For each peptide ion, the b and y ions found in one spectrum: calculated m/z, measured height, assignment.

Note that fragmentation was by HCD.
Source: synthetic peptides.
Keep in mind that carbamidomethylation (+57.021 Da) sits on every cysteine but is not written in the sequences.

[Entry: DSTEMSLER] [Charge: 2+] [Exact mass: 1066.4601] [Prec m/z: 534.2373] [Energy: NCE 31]
|peak|m/z|I(rel)|assignment|
|---|---|---|---|
|1|175.119|14|y1|
|2|203.066|10|b2|
|3|304.114|2|b3|
|4|304.162|9|y2|
|5|417.246|11|y3|
|6|433.157|2|b4|
|7|504.278|59|y4|
|8|635.318|100|y5|
|9|764.361|59|y6|
|10|865.408|35|y7|

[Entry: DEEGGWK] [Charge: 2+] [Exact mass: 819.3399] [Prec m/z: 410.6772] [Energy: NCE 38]
|peak|m/z|I(rel)|assignment|
|---|---|---|---|
|1|147.113|100|y1|
|2|245.077|10|b2|
|3|333.192|10|y2|
|4|447.235|30|y4|
|5|576.278|17|y5|

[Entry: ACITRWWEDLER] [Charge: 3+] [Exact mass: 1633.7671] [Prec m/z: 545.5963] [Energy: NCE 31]
|peak|m/z|I(rel)|assignment|
|---|---|---|---|
|1|175.119|7|y1|
|2|209.126|1|y3^2|
|3|232.075|24|b2|
|4|266.640|1|y4^2|
|5|301.658|1|b5^2|
|6|304.162|2|y2|
|7|345.159|1|b3|
|8|417.246|13|y3|
|9|446.207|1|b4|
|10|487.737|1|b7^2|
|11|517.241|1|y7^2|
|12|532.273|10|y4|
|13|595.291|4|y8^2|
|14|602.308|3|b5|
|15|645.815|47|y9^2|
|16|661.315|12|y5|
|17|702.357|100|y10^2|
|18|782.372|14|y11^2|
|19|788.387|2|b6|
|20|847.394|3|y6|
|21|974.466|1|b7|
|22|1033.474|2|y7|

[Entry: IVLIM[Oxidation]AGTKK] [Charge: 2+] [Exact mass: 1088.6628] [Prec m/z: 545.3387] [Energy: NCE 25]
|peak|m/z|I(rel)|assignment|
|---|---|---|---|
|1|147.113|8|y1|
|2|213.160|77|b2|
|3|275.208|2|y2|
|4|326.178|1|y6^2|
|5|326.244|27|b3|
|6|376.255|2|y3|
|7|382.720|4|y7^2|
|8|433.277|5|y4|
|9|439.262|98|y8^2|
|10|439.328|4|b4|
|11|488.797|39|y9^2|
|12|504.314|10|y5|
|13|586.363|3|b5|
|14|651.349|27|y6|
|15|657.400|1|b6|
|16|714.422|1|b7|
|17|764.433|37|y7|
|18|815.470|2|b8|
|19|877.518|100|y8|
|20|943.565|2|b9|
|21|976.586|6|y9|

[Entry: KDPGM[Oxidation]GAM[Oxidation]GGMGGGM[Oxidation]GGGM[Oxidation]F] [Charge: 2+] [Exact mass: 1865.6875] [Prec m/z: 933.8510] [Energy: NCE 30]
|peak|m/z|I(rel)|assignment|
|---|---|---|---|
|1|244.129|83|b2|
|2|313.122|100|y2|
|3|341.182|15|b3|
|4|370.143|36|y3|
|5|398.203|21|b4|
|6|427.165|15|y4|
|7|484.186|78|y5|
|8|545.239|48|b5|
|9|590.233|10|b13^2|
|10|602.260|12|b6|
|11|618.744|12|b14^2|
|12|631.221|23|y6|
|13|673.297|52|b7|
|14|688.243|37|y7|
|15|692.262|17|b15^2|
|16|720.772|14|b16^2|
|17|745.264|31|y8|
|18|749.283|22|b17^2|
|19|777.794|39|b18^2|
|20|802.286|61|y9|
|21|820.333|25|b8|
|22|851.312|27|b19^2|
|23|1047.369|16|y12|
|24|1065.416|62|b11|
|25|1122.438|24|b12|
|26|1179.459|13|b13|
|27|1236.481|16|b14|
|28|1383.516|15|b15|
|29|1440.537|11|b16|